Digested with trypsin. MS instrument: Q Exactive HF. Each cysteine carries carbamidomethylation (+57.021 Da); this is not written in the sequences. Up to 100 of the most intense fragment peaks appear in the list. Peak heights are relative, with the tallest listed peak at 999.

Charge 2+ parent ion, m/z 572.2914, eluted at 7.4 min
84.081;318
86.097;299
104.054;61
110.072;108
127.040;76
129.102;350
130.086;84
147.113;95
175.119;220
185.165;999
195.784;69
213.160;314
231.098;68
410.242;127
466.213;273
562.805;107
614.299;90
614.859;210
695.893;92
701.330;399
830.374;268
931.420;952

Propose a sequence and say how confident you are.
VITESSSHQR
Estimated probability: 0.99

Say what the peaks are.
175.12 y1; 614.30 y5; 701.33 y6; 830.37 y7; 931.42 y8; 466.21 y8²⁺; 213.16 b2; 185.17 a2; 231.10 int(TE); 86.10 immonium L/I; 110.07 immonium H

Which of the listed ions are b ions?
b2.